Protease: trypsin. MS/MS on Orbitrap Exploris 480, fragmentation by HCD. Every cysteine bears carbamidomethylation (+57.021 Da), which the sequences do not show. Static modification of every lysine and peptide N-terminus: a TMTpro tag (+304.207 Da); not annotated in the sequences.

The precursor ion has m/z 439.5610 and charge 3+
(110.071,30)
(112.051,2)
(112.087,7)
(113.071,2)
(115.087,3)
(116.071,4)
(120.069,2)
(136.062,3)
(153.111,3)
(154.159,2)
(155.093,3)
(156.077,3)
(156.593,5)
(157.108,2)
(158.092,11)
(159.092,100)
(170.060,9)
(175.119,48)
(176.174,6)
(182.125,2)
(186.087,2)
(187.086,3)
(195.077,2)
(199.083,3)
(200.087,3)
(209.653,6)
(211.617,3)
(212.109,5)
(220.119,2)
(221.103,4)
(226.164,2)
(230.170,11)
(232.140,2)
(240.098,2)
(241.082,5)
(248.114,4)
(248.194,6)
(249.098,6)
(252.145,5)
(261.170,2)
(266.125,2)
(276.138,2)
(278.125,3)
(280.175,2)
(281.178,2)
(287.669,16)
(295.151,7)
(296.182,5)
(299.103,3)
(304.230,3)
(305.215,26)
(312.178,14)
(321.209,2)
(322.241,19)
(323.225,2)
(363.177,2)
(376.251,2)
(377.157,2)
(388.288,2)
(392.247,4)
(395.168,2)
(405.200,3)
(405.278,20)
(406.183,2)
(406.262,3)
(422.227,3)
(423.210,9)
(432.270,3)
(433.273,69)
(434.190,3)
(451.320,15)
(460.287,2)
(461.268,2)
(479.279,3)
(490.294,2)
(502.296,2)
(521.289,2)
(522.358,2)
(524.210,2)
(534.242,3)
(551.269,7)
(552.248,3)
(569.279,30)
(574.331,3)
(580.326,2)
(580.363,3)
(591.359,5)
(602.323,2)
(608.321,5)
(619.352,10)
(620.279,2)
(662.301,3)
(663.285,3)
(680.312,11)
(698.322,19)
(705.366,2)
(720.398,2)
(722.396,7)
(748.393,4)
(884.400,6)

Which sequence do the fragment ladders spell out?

A neutral mass of 1315.661 Da follows from the precursor at m/z 439.5610 with charge 3+.

Series: y; read from: C-terminus; start: water plus a proton (19.018):
y1 175.119: +156.101 = R
y2 312.178: +137.059 = H
y4 569.279: +257.101 = a gap, perhaps A + W, or C(+57.02) + P, or E + Q
y5 698.322: +129.043 = E
y6 884.400: +186.078 = W
MH+ exceeds the last y ion by 432.27, corresponding to Q with the terminal +304.21

With a proton (1.007) as the starting point, the b ladder from the N-terminus reads:
b1 433.273: +432.266 = Q with the terminal +304.21
b2 619.352: +186.079 = W
b3 748.393: +129.041 = E

These singly charged ions give only part of the sequence: QWE[257.101 Da]HR.

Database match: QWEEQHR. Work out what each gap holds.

EQ weighs 257.101, for the gap of 257.101.
Calculated mass 1315.659 Da; observed 1315.661 Da.

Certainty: good, 95%
Peak annotations: imm W 159.092, b1 433.273, y1 175.119, y4 569.279, imm H 110.071, whole tag 305.215, a1 405.278, y5 698.322, y2 312.178, y5-H2O 680.312, y1-NH3 158.092, b2 619.352, y3-NH3 423.210, y2-NH3 295.151, y4-H2O 551.269, imm R-NH3 112.087, y6 884.400, y3-NH3^2 212.109, a2 591.359, y2^2 156.593, b3 748.393, y3-H2O 422.227, y4-NH3 552.248, y6-NH3^2 434.190, int EQH-H2O 377.157, y4-H2O^2 276.138, int EQH 395.168, int QH 266.125, int EEQH 524.210, b2-NH3 602.323, y1-H2O 157.108, a3 720.398